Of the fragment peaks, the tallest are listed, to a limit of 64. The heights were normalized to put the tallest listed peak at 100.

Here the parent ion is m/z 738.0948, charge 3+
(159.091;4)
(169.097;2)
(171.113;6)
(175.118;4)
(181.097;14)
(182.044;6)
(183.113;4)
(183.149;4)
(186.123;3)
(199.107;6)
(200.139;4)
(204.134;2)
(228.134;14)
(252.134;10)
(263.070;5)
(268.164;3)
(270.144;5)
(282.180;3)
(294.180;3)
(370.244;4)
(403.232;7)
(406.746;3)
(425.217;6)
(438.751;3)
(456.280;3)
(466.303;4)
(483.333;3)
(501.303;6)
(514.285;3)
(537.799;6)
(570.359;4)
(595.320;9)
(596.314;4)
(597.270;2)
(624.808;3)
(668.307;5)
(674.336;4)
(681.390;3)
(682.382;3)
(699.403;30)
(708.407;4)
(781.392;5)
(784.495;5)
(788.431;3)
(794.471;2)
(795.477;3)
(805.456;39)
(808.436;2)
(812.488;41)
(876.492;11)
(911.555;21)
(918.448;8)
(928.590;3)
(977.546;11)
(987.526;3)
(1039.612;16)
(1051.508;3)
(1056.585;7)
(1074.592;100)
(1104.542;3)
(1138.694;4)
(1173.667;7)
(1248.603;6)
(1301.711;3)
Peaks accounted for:
- 169.10: internal-AP
- 171.11: internal-IG
- 175.12: y(1)
- 181.10: internal-PT-H2O
- 199.11: internal-PT
- 200.14: internal-VQ-CO
- 228.13: internal-VQ
- 252.13: internal-PTA-H2O
- 268.16: internal-PIG
- 270.14: internal-PTA
- 282.18: b(2)-NH3
- 370.24: b(3)
- 403.23: y(7)++
- 406.75: b(7)++
- 425.22: y(3)
- 438.75: y(8)++
- 456.28: b(8)++
- 466.30: b(4)-NH3
- 483.33: b(4)
- 537.80: y(10)++
- 570.36: b(5)
- 595.32: y(5)
- 681.39: b(6)-H2O
- 682.38: b(6)-NH3
- 699.40: b(6)
- 708.41: y(6)
- 784.50: a(7)
- 788.43: y(7)-NH3
- 794.47: b(7)-H2O
- 805.46: y(7)
- 812.49: b(7)
- 876.49: y(8)
- 911.56: b(8)
- 977.55: y(9)
- 1039.61: b(9)
- 1056.59: y(10)-H2O
- 1074.59: y(10)
- 1138.69: b(10)
- 1173.67: y(11)
- 1301.71: y(12)
Top candidate: K(cam)LALSEIVQVPTAPIGIYSR
Match confidence: uncertain, 45%
Could also be: (cam)-KLALSEIVQVPTAPIGIYSR (uncertain, 45%)
Too few site-determining ions to place the modification firmly.
Protein match: Lipoprotein (Rmet_4988, Q1LDC6)
Residues: 99-118
Organism: Cupriavidus metallidurans
Neutral mass: 2211.263 Da

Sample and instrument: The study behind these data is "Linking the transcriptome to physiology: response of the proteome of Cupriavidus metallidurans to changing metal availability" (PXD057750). The sample comes from Cupriavidus metallidurans CH34. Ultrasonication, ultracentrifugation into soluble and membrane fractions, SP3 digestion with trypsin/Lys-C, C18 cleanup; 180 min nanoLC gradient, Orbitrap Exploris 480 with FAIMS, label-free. Conditions of this sample: medium: Tris-buffered mineral salt medium with sodium gluconate. enzyme=trypsin. Instrument: Orbitrap Exploris 480; fragmentation: HCD.